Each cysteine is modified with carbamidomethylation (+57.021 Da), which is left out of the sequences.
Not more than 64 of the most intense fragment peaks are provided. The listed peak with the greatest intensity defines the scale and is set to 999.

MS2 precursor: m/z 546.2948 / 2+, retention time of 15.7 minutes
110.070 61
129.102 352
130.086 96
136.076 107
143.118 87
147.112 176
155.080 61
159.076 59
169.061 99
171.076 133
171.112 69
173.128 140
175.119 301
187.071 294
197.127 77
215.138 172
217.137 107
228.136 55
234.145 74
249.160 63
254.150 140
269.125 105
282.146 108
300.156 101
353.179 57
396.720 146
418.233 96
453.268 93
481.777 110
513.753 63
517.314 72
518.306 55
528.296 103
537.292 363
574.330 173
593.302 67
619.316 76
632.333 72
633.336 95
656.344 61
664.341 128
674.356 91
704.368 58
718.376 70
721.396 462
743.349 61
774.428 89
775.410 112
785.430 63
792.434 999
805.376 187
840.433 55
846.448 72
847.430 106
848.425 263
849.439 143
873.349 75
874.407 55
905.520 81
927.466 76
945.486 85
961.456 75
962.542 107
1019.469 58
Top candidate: EGIAFRPSSK
P(correct): 99%
Chemical formula: C48H78N14O15
Calculated mass: 1090.5771 Da
Precursor mass error: -1.9 ppm
Matched intensity: 58%
Bond coverage: 8 of 9
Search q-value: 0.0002
Protein's organism: Bos taurus
Precursor neutral mass: 1090.575 Da
Stretches of unproven order: P7-S8
Peak annotations:
| m/z | ion |
|---|---|
| 792.434 | y7 |
| 721.396 | y6 |
| 537.292 | parent-H2O^2 |
| 129.102 | y1-H2O |
| 187.071 | b2 |
| 147.112 | y1 |
| 574.330 | y5 |
| 396.720 | y7^2 |
| 775.410 | y7-NH3 |
| 481.777 | y9^2 |
| 282.146 | b3-H2O |
| 962.542 | y9 |
| 300.156 | b3 |
| 169.061 | b2-H2O |
| 130.086 | y1-NH3 |
| 418.233 | y4 |
| 453.268 | y8^2 |
| 674.356 | b6 |
| 774.428 | y7-H2O |
| 143.118 | internal GI-CO |
| 945.486 | b9 |
| 905.520 | y8 |
| 927.466 | b9-H2O |
| 234.145 | y2 |
| 171.112 | internal GI |
| 656.344 | b6-H2O |
| 159.076 | a2 |
| 704.368 | y6-NH3 |
| 353.179 | b4-H2O |
| 840.433 | b8-H2O |

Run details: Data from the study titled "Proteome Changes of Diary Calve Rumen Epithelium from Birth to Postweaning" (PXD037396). Sample source (organism): Bos taurus. Recorded for this sample: strain: Holstein; material: rumen epithelium. Proteolysis was carried out with trypsin. The mass spectrometer used was Q Exactive HF, with HCD as the fragmentation method.